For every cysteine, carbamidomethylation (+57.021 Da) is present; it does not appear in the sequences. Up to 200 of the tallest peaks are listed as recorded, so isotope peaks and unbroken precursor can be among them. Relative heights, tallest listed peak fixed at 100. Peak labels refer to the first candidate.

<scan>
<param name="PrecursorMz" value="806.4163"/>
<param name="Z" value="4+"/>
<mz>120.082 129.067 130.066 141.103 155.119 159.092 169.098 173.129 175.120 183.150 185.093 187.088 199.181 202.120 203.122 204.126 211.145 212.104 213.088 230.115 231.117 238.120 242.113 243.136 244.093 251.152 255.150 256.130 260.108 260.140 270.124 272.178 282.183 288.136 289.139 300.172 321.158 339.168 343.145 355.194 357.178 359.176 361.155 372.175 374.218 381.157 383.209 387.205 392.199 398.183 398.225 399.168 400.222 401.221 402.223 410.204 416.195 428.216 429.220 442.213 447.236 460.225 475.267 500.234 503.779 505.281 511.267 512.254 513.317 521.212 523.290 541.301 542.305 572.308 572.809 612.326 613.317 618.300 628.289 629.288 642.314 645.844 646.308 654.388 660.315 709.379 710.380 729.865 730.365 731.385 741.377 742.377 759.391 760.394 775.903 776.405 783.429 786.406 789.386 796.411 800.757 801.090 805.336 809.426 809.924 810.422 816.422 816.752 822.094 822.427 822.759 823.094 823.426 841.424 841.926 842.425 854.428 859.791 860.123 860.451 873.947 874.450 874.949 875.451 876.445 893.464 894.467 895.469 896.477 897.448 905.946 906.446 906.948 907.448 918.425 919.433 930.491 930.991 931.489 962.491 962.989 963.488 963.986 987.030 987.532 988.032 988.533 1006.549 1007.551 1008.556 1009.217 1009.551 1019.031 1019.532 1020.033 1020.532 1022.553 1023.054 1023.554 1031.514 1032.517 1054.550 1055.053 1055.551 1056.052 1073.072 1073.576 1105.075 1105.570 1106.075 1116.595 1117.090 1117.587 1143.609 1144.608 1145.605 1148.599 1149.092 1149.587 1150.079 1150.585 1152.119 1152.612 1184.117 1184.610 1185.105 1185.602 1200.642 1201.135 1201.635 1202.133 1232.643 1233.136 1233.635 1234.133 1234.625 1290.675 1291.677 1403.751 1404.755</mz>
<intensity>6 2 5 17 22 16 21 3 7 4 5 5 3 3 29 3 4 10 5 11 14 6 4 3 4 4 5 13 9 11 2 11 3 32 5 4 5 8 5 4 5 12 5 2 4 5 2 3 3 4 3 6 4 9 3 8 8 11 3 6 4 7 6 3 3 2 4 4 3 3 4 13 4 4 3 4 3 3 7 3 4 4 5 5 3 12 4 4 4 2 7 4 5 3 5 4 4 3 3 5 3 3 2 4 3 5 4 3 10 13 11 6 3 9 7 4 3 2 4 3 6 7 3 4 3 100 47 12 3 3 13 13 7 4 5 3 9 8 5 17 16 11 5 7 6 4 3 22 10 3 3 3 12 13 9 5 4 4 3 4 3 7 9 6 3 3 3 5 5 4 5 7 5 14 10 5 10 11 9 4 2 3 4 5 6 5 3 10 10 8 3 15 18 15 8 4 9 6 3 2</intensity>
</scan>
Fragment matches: 893.464: y8; 894.467: y8 isotope; 288.136: internal TW; 203.122: a2; 1006.549: y9; 169.098: internal PA; 1233.136: y22^2+ isotope; 141.103: internal PA-CO; 962.491: y16^2+; 962.989: y16^2+ isotope; 159.092: imm(W); 1232.643: y22^2+; 1233.635: y22^2+ 2nd isotope; 1143.609: y10; 231.117: b2; 822.427: y22^3+ isotope; 905.946: y15^2+; 906.446: y15^2+ isotope; 256.130: internal PAS; 1019.532: y17^2+ isotope; 541.301: internal PASTAL; 895.469: y8 2nd isotope; 1019.031: y17^2+; 709.379: y6; 359.176: b3; 822.759: y22^3+ 2nd isotope; 963.488: y16^2+ 2nd isotope; 230.115: internal QT; 1149.092: y20^2+ isotope; 272.178: internal WL-CO; 428.216: internal PASTA; 260.140: internal TW-CO; 1200.642: y22-CH4SO^2+; 1148.599: y20^2+; 1201.135: y22-CH4SO^2+ isotope; 822.094: y22^3+; 212.104: internal QT-H2O; 1144.608: y10 isotope; 1007.551: y9 isotope; 1290.675: y11; 260.108: internal MQ; 401.221: internal TWL; 1020.033: y17^2+ 2nd isotope; 930.491: y16-CH4SO^2+; 841.424: y14^2+; 1149.587: y20^2+ 2nd isotope; 1055.053: y18^2+ isotope; 1201.635: y22-CH4SO^2+ 2nd isotope; 1234.133: y22^2+ 3rd isotope; 416.195: internal QTW; 930.991: y16-CH4SO^2+ isotope; 175.120: y1; 906.948: y15^2+ 2nd isotope; 460.225: b4; 1054.550: y18^2+; 841.926: y14^2+ isotope; 987.030: y17-CH4SO^2+; 741.377: b6-H2O; 1117.090: y20-CH4SO^2+ isotope; 874.450: y15-CH4SO^2+ isotope; 628.289: b5-H2O; 120.082: imm(F); 238.120: internal PAS-H2O; 1184.610: y21^2+ isotope; 1291.677: y11 isotope; 873.947: y15-CH4SO^2+; 987.532: y17-CH4SO^2+ isotope; 1055.551: y18^2+ 2nd isotope; 442.213: b4-H2O; 475.267: y4; 823.094: y22^3+ 3rd isotope; 289.139: internal TW isotope; 931.489: y16-CH4SO^2+ 2nd isotope; 1116.595: y20-CH4SO^2+; 361.155: internal MQT; 1105.570: y19^2+ isotope; 185.093: internal PS; 1185.105: y21^2+ 2nd isotope; 357.178: internal PAST; 646.308: b5; 810.422: y14-CH4SO^2+ 2nd isotope; 759.391: b6; 343.145: internal MQT-H2O; 1184.117: y21^2+; 775.903: y13^2+; 1145.605: y10 2nd isotope; 796.411: y7; 1020.532: y17^2+ 3rd isotope; 1105.075: y19^2+; 1117.587: y20-CH4SO^2+ 2nd isotope; 963.986: y16^2+ 3rd isotope; 211.145: internal LP; 842.425: y14^2+ 2nd isotope; 572.308: y10^2+; 1150.079: y20^2+ 3rd isotope; 398.183: internal QTW-H2O; 776.405: y13^2+ isotope; 710.380: y6 isotope; 1106.075: y19^2+ 2nd isotope; 300.172: internal WL; 374.218: y3; 251.152: internal HL; 355.194: y6^2+; 542.305: internal PASTAL isotope; 1022.553: y18-CH4SO^2+; 809.426: y14-CH4SO^2+; 742.377: b6-H2O isotope; 860.123: y23^3+ isotope; 988.032: y17-CH4SO^2+ 2nd isotope; 612.326: y5; 875.451: y15-CH4SO^2+ 3rd isotope; 183.150: internal LP-CO; 645.844: y11^2+; 1023.054: y18-CH4SO^2+ isotope; 447.236: y8^2+; 907.448: y15^2+ 3rd isotope; 860.451: y23^3+ 2nd isotope; 429.220: internal PASTA isotope; 874.949: y15-CH4SO^2+ 2nd isotope; 1202.133: y22-CH4SO^2+ 3rd isotope; 1008.556: y9 2nd isotope; 1185.602: y21^2+ 3rd isotope; 1056.052: y18^2+ 3rd isotope; 202.120: internal QT-CO; 1073.576: y19-CH4SO^2+ isotope; 1009.551: y9 3rd isotope; 204.126: a2 isotope; 896.477: y8 3rd isotope; 809.924: y14-CH4SO^2+ isotope; 503.779: y9^2+; 988.533: y17-CH4SO^2+ 3rd isotope; 629.288: b5-H2O isotope; 521.212: internal LEMM[Oxidation]; 572.809: y10^2+ isotope; 243.136: internal LE; 282.183: internal LPA; 760.394: b6 isotope; 402.223: internal TWL isotope; 1073.072: y19-CH4SO^2+; 1023.554: y18-CH4SO^2+ 2nd isotope; 383.209: internal TWL-H2O; 270.124: internal TW-H2O; 859.791: y23^3+
Candidate peptides:
#1 VMQTWLPASTALLEMM[Oxidation]IFHLPSPHTAQR 0.90
#2 VMQTWLPASTALLEM[Oxidation]MIFHLPSPHTAQR 0.05
The fragments leave the site open.
PTMs: oxidation on M16
Chemical formula: C145H228N38O39S3
Intensity explained: 84%
Bonds covered: 24 of 27
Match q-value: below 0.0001
Observed mass: 3221.636 Da
Order not fixed by the main ion series: V1-M2, M16-I17, A26-Q27

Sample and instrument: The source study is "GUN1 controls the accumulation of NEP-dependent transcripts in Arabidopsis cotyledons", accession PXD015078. The biological source of the sample is Arabidopsis thaliana. Conditions of this sample: strain: Col-0; genotype: wild type; material: seedlings (cotyledons); treatment: lincomycin; time: 6 days after sowing; extract: soluble protein fraction. The digesting enzyme was trypsin. Spectra were acquired on Q Exactive.